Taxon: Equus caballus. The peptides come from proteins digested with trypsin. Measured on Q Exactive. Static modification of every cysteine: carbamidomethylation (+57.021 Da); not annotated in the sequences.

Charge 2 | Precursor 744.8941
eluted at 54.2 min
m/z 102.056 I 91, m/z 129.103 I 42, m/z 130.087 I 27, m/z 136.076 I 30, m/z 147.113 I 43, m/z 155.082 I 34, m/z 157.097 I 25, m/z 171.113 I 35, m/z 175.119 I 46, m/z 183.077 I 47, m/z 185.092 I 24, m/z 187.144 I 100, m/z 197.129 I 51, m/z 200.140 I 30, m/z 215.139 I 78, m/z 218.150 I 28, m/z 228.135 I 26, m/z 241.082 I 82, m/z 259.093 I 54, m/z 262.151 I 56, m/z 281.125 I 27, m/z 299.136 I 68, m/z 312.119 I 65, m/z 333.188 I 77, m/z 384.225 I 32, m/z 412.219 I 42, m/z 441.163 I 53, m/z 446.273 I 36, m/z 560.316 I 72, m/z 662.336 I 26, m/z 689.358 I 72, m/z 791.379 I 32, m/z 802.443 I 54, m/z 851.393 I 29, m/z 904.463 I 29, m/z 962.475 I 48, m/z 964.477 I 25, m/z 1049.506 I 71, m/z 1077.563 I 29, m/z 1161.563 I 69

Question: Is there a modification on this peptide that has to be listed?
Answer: Modifications to report: none.

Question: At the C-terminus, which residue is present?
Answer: It is lysine (K).

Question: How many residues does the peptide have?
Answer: The peptide has 14 residues.

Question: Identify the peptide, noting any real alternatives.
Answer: LTIGAELEDSEIAK
P(correct): 0.99

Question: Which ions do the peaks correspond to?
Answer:
m/z 147.113: y1 +K
m/z 218.150: y2 +A
m/z 662.336: y6
m/z 791.379: y7 +E
m/z 904.463: y8 +L
m/z 1161.563: y11 +GAE
m/z 215.139: b2 +LT
m/z 129.103: y1-H2O
m/z 130.087: y1-NH3
m/z 200.140: y2-H2O
m/z 197.129: b2-H2O
m/z 187.144: a2
m/z 102.056: Imm-E

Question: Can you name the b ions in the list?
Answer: b2.